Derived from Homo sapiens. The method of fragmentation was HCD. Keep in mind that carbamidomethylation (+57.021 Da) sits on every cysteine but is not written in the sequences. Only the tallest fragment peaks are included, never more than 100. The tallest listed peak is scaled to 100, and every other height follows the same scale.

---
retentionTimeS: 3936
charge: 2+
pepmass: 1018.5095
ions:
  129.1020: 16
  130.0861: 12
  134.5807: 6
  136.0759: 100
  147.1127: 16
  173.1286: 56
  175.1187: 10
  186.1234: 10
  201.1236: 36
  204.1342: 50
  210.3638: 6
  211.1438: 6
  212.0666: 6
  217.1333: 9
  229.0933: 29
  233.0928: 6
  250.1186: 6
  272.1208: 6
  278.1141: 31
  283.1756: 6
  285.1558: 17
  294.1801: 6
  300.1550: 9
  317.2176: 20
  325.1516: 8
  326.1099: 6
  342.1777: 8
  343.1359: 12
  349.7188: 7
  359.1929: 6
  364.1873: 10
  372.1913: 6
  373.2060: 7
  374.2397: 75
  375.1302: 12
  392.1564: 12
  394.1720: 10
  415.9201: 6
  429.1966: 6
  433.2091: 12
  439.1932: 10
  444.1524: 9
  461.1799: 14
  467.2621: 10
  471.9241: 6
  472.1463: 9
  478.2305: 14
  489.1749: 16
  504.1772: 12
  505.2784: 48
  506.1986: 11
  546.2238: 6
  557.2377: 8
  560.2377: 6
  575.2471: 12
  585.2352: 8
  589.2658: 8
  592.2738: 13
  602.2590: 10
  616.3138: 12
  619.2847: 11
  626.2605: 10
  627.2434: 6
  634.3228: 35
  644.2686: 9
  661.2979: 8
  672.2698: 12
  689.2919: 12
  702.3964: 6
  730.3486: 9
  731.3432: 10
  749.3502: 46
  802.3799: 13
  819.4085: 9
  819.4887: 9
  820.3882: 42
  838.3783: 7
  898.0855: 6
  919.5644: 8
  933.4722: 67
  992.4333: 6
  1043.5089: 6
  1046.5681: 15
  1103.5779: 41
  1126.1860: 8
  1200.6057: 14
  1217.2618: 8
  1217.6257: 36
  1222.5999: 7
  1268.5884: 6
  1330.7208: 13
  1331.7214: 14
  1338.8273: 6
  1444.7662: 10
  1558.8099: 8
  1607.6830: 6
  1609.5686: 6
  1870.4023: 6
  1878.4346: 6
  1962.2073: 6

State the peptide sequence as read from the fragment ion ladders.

The precursor ion (m/z 1018.5095, charge 2+) has a neutral mass of 2035.004 Da.

y ions read from the C-terminal end; the starting point is water plus a proton (19.018):
y1 147.1127: +128.0949 = K
y2 204.1342: +57.0215 = G
y3 317.2176: +113.0834 = L/I
y4 374.2397: +57.0221 = G
y5 505.2784: +131.0387 = M
y6 634.3228: +129.0444 = E
y7 749.3502: +115.0274 = D
y8 820.3882: +71.0380 = A
y9 933.4722: +113.0840 = L/I
y10 1046.5681: +113.0959 = L/I
y11 1103.5779: +57.0098 = G
y12 1217.6257: +114.0478 = N
MH+ exceeds the last y ion by 818.39, corresponding to an unassigned stretch

Starting from a proton (1.007), the b series reads from the N-terminus:
b2 201.1236: +200.1163 = a gap, perhaps L/I + S, or T + V
b3 364.1873: +163.0637 = Y
b4 478.2305: +114.0432 = N
b5 592.2738: +114.0433 = N
b7 819.4085: +227.1347 = a gap, perhaps A + R, or L/I + N, or Q + V

Reading, N- to C-terminus: [200.1163]YNN[227.1347]NGLLADEMGLGK (unresolved stretches are given as masses). I and L are not distinguished.

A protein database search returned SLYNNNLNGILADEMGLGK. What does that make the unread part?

- SL: calculated 200.116, observed 200.1163
- NL: calculated 227.127, observed 227.1347
Its calculated mass is 2035.004 Da, and the precursor gives 2035.004.

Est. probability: 99%
Ion assignments: 147.1127 y(1), 204.1342 y(2), 317.2176 y(3), 374.2397 y(4), 505.2784 y(5), 634.3228 y(6), 749.3502 y(7), 820.3882 y(8), 933.4722 y(9), 1046.5681 y(10), 1103.5779 y(11), 1217.6257 y(12), 201.1236 b(2), 364.1873 b(3), 478.2305 b(4), 592.2738 b(5), 819.4085 b(7), 129.1020 y(1)-H2O, 130.0861 y(1)-NH3, 186.1234 y(2)-H2O, 616.3138 y(6)-H2O, 731.3432 y(7)-H2O, 1200.6057 y(12)-NH3, 575.2471 b(5)-NH3, 689.2919 b(6)-NH3, 802.3799 b(7)-NH3, 173.1286 a(2), 229.0933 internal-NN, 250.1186 internal-YN-CO, 278.1141 internal-YN, 285.1558 internal-LNG, 300.1550 internal-LAD, 342.1777 internal-NNL, 343.1359 internal-NNN, 392.1564 internal-YNN, 429.1966 internal-LADE, 506.1986 internal-YNNN, 136.0759 imm(Y)